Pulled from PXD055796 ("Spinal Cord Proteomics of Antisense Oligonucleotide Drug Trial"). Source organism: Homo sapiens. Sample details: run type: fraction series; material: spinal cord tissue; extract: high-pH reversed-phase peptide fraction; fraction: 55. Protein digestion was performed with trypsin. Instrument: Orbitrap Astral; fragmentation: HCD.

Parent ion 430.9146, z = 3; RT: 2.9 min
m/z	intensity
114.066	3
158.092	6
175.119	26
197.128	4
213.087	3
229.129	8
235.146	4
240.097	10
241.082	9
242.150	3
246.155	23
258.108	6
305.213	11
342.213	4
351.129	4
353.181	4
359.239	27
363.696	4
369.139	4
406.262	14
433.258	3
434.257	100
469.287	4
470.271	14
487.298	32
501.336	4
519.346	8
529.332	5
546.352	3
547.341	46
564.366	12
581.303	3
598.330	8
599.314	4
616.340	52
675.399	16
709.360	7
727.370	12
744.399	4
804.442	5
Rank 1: (tmtpro)-ELQEQLAR (prob. 99%)
Formula: C49[13C]7H96N14[15N]2O18; Calculated mass: 1289.7264 Da; Precursor error: -3.4 ppm; Cleavages seen: 7 of 7; Protein: Glial fibrillary acidic protein (GFAP, P14136); Protein's organism: Homo sapiens; Precursor neutral mass: 1289.722 Da
Fragment annotation:
114.066	3	none
158.092	6	y1-NH3+
175.119	26	y1+
197.128	4	none
213.087	3	none
229.129	8	y2-NH3+
235.146	4	none
240.097	10	internal-QE-H2O
241.082	9	none
242.150	3	internal-LQ
246.155	23	y2+
258.108	6	internal-QE
305.213	11	cleaved tag
342.213	4	y3-NH3+
351.129	4	none
353.181	4	none
359.239	27	y3+
363.696	4	y6-H2O++
369.139	4	none
406.262	14	a1+
433.258	3	none
434.257	100	b1+
469.287	4	y4-H2O+
470.271	14	y4-NH3+
487.298	32	y4+
501.336	4	none
519.346	8	a2+
529.332	5	b2-H2O+
546.352	3	none
547.341	46	b2+
564.366	12	none
581.303	3	none
598.330	8	y5-H2O+
599.314	4	y5-NH3+
616.340	52	y5+
675.399	16	b3+
709.360	7	none
727.370	12	y6-NH3+
744.399	4	y6+
804.442	5	b4+